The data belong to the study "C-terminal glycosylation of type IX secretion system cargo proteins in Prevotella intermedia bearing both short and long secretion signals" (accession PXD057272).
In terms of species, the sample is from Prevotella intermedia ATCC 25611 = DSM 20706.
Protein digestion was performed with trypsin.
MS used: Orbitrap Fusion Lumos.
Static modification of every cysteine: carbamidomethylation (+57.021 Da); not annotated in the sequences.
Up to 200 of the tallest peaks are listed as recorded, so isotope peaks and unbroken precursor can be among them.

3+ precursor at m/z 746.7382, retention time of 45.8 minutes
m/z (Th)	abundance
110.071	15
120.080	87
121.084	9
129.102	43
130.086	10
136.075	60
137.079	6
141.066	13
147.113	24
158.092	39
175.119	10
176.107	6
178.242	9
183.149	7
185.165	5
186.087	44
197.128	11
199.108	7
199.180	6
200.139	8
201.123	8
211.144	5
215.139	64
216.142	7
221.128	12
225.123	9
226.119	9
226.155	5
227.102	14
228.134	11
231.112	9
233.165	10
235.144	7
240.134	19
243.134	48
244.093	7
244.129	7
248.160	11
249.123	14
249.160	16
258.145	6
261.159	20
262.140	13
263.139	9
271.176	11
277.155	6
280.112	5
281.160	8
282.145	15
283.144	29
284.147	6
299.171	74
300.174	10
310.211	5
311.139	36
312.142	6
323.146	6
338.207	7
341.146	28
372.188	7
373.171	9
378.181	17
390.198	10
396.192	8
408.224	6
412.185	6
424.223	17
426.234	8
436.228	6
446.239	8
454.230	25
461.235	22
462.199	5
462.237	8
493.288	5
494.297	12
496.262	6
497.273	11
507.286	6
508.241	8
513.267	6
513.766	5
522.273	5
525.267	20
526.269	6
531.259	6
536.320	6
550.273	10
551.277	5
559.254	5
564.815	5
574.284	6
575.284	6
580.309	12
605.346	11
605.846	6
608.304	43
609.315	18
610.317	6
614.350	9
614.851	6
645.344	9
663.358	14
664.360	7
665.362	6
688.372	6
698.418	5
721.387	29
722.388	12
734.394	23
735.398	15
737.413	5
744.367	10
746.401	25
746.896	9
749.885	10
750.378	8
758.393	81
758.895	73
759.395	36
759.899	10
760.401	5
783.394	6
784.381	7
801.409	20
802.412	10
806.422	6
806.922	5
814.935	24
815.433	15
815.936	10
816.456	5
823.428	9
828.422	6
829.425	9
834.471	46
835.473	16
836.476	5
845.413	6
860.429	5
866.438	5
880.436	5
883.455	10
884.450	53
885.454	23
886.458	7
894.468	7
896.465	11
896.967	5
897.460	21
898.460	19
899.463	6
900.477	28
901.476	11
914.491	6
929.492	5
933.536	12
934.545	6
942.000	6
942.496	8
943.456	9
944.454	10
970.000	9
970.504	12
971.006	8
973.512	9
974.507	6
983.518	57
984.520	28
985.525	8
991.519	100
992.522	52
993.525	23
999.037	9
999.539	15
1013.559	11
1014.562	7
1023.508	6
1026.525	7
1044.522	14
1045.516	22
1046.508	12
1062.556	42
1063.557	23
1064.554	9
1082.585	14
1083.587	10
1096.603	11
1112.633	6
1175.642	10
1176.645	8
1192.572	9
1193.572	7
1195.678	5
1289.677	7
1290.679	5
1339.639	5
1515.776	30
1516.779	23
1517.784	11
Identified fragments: 147.113 y1 +K, 262.140 y2 +D, 390.198 y3 +Q, 461.235 y4 +A, 608.304 y5 +F, 721.387 y6 +I, 884.450 y7 +Y, 983.518 y8 +V, 1082.585 y9 +V, 1195.678 y10 +L, 942.000 y16^2, 243.134 b2 +EL, 929.492 b8, 522.273 b9^2 +N, 129.102 y1-H2O, 130.086 y1-NH3, 244.129 y2-H2O, 372.188 y3-H2O, 373.171 y3-NH3, 866.438 y7-H2O, 225.123 b2-H2O, 338.207 b3-H2O, 783.394 b7-H2O, 513.267 b9-H2O^2, 215.139 a2, 424.223 YIF internal, 462.199 FAQD internal, 120.080 immonium F, 136.075 immonium Y, 121.084 immonium F+i, 137.079 immonium Y+i, 216.142 a2+i, 462.237 y4+i, 513.766 b9-H2O^2+i, 722.388 y6+i, 885.454 y7+i, 886.458 y7+2i, 942.496 y16^2+i, 984.520 y8+i, 985.525 y8+2i, 1083.587 y9+i
Proposed peptide: ELISDKDKNLVVYIFAQDK, 0.99
Modified residues: none | Error: -0.7 ppm | Matched intensity: 27% | Precursor neutral mass: 2237.193 Da | Residues whose order the peaks leave open: E1-L2, S4-K8
Apparently also in the isolation window: NAHLNIAYFFTDYEKFNK, 3+, precursor 745.70. Ions: 186.087 b2, 323.146 b3, 408.224 y3, 436.228 b4, 536.320 y4, 550.273 b5, 663.358 b6, 665.362 y5, 734.394 b7, 828.422 y6, 897.460 b8, 943.456 y7, 1044.522 b9